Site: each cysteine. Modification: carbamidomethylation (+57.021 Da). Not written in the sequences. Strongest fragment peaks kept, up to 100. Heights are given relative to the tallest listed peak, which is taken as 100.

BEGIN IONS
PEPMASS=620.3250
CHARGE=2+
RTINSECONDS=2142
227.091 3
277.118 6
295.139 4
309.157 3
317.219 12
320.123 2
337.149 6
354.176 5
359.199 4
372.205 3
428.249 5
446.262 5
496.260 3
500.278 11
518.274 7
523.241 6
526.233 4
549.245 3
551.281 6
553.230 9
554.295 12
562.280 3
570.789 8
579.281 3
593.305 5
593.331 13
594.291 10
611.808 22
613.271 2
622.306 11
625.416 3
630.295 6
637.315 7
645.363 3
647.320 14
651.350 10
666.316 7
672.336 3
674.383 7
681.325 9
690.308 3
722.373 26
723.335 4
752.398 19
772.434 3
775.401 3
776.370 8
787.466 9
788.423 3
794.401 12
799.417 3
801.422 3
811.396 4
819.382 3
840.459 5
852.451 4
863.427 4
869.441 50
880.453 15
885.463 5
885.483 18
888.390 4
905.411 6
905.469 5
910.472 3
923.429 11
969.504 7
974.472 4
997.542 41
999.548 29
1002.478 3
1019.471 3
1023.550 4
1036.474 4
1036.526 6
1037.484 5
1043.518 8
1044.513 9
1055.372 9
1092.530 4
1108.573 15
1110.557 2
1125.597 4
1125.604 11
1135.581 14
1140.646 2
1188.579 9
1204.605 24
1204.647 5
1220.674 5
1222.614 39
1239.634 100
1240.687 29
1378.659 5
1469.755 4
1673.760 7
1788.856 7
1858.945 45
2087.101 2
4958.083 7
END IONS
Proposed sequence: NQKFEFEIGK
Posterior probability: 99%
PTMs: none
Precursor mass error: +4.8 ppm
Bond coverage: 7 of 9
Neutral mass: 1238.635 Da
Residues whose order the peaks leave open: I8-K10
Peak assignments:
mz,ion
317.219,y3
354.176,b3-NH3
428.249,y4-H2O
446.262,y4
518.274,b4
553.230,int FEFE
554.295,y9-H2O^2
593.331,y5
611.808,precursor-NH3^2
630.295,b5-NH3
647.320,b5
722.373,y6
776.370,b6-H2O
869.441,y7
905.411,b7-H2O
923.429,b7
997.542,y8
1108.573,y9-NH3
1125.597,y9
1239.634,precursor

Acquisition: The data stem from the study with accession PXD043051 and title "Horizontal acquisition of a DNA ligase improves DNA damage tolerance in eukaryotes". Biological source: Adineta vaga. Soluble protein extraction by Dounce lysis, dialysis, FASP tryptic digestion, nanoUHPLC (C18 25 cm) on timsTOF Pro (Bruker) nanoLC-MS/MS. The sample: material: whole animal soluble protein extract. Protein digestion was performed with trypsin. Source instrument: timsTOF Pro.